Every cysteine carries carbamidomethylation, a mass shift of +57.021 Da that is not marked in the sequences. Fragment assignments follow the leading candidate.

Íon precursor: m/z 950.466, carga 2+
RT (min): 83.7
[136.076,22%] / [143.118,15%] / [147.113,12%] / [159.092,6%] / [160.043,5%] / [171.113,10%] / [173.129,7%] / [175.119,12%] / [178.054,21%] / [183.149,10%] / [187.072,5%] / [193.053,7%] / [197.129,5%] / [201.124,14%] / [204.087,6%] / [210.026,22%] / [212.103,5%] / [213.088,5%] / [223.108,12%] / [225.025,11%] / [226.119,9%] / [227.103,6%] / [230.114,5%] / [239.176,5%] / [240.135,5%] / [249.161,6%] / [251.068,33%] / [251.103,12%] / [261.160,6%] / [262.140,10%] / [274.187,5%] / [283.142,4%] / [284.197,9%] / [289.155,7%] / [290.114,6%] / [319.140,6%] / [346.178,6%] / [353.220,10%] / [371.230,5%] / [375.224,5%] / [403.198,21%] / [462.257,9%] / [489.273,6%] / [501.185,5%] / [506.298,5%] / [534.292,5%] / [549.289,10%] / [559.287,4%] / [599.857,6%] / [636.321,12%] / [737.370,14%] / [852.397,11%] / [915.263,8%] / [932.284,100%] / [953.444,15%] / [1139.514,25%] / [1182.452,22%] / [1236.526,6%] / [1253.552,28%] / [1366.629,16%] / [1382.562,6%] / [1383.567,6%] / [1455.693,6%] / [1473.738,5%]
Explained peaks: 1253.552: y12, 1139.514: y11, 136.076: immonium Y, 1366.629: y13, 143.118: a2, 953.444: y9, 737.370: y7, 636.321: y6, 147.113: y1, 852.397: y8, 353.220: b4-H2O, 549.289: y5, 171.113: b2, 262.140: y2, 284.197: b3, 462.257: y4, 1236.526: y12-NH3, 371.230: b4, 506.298: a5, 534.292: b5, 375.224: y3
Top candidate: GLLSYLNGETDTSSSIDK
Certainty: 99%
Mods: none
Molecular formula: C80H130N20O33
Monoisotopic mass: 1898.9109 Da
Explained intensity: 35%
Bond coverage: 15 of 17
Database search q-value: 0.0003
Order not fixed by the main ion series: G1-L2, G8-E9

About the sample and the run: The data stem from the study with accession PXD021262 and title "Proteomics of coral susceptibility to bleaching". Sample details: organism: Montipora capitata; material: coral tissue and skeletal matrix. The protease here was trypsin. Recorded with HCD fragmentation (instrument: Q Exactive).